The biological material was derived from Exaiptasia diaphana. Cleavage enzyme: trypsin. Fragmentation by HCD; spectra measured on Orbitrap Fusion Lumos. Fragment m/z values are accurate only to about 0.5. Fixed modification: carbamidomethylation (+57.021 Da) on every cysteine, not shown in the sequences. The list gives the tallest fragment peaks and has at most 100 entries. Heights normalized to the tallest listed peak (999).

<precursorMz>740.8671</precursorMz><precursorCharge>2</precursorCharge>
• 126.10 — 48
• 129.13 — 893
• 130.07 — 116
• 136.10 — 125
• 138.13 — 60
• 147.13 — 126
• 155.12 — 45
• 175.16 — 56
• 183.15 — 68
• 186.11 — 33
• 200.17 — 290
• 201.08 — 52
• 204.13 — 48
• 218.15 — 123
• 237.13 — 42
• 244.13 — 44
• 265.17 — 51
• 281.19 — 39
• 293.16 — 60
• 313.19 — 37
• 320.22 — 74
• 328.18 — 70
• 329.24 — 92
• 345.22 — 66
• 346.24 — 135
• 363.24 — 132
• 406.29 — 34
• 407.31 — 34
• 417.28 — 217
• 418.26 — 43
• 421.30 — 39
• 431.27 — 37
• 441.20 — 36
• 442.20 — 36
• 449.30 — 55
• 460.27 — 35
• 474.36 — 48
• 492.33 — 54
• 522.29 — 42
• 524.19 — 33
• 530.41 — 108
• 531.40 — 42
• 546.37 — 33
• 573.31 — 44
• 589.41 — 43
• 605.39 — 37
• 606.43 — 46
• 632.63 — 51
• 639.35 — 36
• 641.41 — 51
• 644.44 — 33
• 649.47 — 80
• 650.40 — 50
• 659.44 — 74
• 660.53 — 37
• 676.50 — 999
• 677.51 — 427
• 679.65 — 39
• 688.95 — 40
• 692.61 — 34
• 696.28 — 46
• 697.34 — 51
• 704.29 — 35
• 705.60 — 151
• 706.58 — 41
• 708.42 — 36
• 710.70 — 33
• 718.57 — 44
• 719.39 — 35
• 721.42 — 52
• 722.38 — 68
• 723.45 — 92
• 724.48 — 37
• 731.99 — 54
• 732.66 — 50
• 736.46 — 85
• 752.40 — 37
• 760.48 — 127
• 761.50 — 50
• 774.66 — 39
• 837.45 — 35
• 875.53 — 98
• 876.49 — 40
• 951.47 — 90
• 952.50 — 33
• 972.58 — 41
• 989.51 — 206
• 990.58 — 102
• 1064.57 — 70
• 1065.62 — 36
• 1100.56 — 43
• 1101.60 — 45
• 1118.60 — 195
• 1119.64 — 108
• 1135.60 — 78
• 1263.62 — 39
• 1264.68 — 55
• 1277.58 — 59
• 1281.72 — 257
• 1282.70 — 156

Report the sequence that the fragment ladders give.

Neutral mass 1479.720 Da (precursor m/z 740.8671, 2+).

Beginning at water plus a proton (19.018), read the y ions from the C-terminus:
y1 147.13: +128.11 = K/Q
y2 218.15: +71.02 = A
y4 417.28: +199.13 = a gap, perhaps A + K/Q
y5 530.41: +113.13 = L/I
y6 659.44: +129.03 = E
y7 760.48: +101.04 = T
y8 875.53: +115.05 = D
y9 989.51: +113.98 = N
y10 1118.60: +129.09 = E
y11 1281.72: +163.12 = Y
What remains between the final y ion and the whole peptide (MH+)? 199.01 = a gap, perhaps A + K/Q

b ladder, starting at 1.007 for a proton, read from the N-terminus:
b2 200.17: +199.16 = a gap, perhaps A + K/Q
b3 363.24: +163.07 = Y
b4 492.33: +129.09 = E
b5 606.43: +114.10 = N
b6 721.42: +114.99 = D
b8 951.47: +230.05 = a gap, perhaps D + D, or E + T, or M + V
b9 1064.57: +113.10 = L/I
b10 1135.60: +71.03 = A
From the end of the b ladder to the whole peptide (MH+, less water): 327.12 = a gap that this step does not resolve

Joining the ladders at b 1135.60 and y 218.15: 127.98 = K/Q

These singly charged ions give only part of the sequence: [199.16 Da]YENDTELA(K/Q)A(K/Q). Each L may be isoleucine.

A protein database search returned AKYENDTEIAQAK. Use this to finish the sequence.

The gap of 199.16 is AK, calculated 199.132.
Its calculated mass is 1479.721 Da, and the precursor gives 1479.720.

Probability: 99%
Fragment ions: y1-H2O = 129.13 | imm Y = 136.10 | y1 = 147.13 | b2-NH3 = 183.15 | b2 = 200.17 | y2 = 218.15 | y3-NH3 = 329.24 | b3-H2O = 345.22 | y3 or b3-NH3 = 346.24 | b3 = 363.24 | y4 = 417.28 | y4 isotope = 418.26 | b4-H2O = 474.36 | b4 = 492.33 | y5 = 530.41 | y5 isotope = 531.40 | b5 = 606.43 | y6 = 659.44 | y6 isotope = 660.53 | b6-NH3 = 704.29 | y12++ = 705.60 | b6 = 721.42 | y7 = 760.48 | y7 isotope = 761.50 | y8 = 875.53 | y8 isotope = 876.49 | b8 = 951.47 | b8 isotope = 952.50 | y9-NH3 = 972.58 | y9 = 989.51 | y9 isotope = 990.58 | b9 = 1064.57 | b9 isotope = 1065.62 | y10-H2O = 1100.56 | y10-NH3 = 1101.60 | y10 = 1118.60 | y10 isotope = 1119.64 | b10 = 1135.60 | y11-NH3 = 1264.68 | y11 = 1281.72 | y11 isotope = 1282.70